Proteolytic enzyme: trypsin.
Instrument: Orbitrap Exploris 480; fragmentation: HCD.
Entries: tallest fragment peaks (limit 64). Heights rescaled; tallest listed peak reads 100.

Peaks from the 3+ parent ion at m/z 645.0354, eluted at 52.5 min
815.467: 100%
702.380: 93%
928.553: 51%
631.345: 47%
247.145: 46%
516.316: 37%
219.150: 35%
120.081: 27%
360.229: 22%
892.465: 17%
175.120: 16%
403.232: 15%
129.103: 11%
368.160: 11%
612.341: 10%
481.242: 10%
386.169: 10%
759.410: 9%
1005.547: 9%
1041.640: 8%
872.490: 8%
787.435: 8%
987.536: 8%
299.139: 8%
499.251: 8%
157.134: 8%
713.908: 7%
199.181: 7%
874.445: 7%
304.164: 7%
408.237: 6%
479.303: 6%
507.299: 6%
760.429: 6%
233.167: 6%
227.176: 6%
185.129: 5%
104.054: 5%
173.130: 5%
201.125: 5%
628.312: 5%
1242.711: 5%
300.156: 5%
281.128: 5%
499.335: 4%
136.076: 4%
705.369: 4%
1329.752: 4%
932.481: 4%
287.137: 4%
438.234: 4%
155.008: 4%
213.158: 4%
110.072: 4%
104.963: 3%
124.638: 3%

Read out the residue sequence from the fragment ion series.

Precursor (3+) at m/z 645.0354: neutral mass 1932.084 Da.

y series, reading in from the C-terminus, initial value water plus a proton (19.018):
y1 175.120: +156.102 = R
y2 304.164: +129.044 = E
y3 403.232: +99.068 = V
y4 516.316: +113.084 = L/I
y5 631.345: +115.029 = D
y6 702.380: +71.035 = A
y7 815.467: +113.087 = L/I
y8 928.553: +113.086 = L/I
y9 1041.640: +113.087 = L/I
y11 1242.711: +201.071 = a gap that may be N + S (this step gives no order)
y12 1329.752: +87.041 = S
From the final y ion to the full peptide (MH+): 603.34 = residues not identified by this step

In the b series, reading runs from the N-terminus and begins at a proton (1.007):
b2 247.145: +246.138 = a gap that may be F + V (this step gives no order)
b3 360.229: +113.084 = L/I
b4 507.299: +147.070 = F
b 892.465: +385.166 = residues not identified by this step
b 1005.547: +113.082 = L/I

Joining the ladders at b 507.299 and y 1329.752: 97.05 = P

These steps get as far as (246.138 Da)LFPS(201.071 Da)LLLADLVER, leaving the gaps open. Leu and Ile weigh the same, so both are written L.

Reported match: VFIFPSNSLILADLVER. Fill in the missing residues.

246.138 = VF (calculated 246.137)
201.071 = NS (calculated 201.075)
Calculated mass 1932.072 Da; observed 1932.084 Da.

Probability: 99%
Annotation:
ion	m/z
imm. F	120.08
int(LA-28)	157.13
int(SL-28)	173.13
y1	175.12
int(LA)	185.13
int(LI-28)	199.18
int(SL)	201.13
a2	219.15
int(LI)	227.18
b2	247.15
int(PSN-18)	281.13
y2-17	287.14
int(PSN)	299.14
int(LAD)	300.16
y2	304.16
b3	360.23
int(PSNS)	386.17
y3	403.23
y7^2	408.24
a4	479.30
int(PSNSL)	499.25
b4	507.30
y4	516.32
int(PSNSLI)	612.34
y5	631.35
y6	702.38
y13^2	713.91
y14^2	787.44
y7	815.47
b8-18	874.45
b8	892.47
y8	928.55
b9-18	987.54
b9	1005.55
y9	1041.64
y11	1242.71
y12	1329.75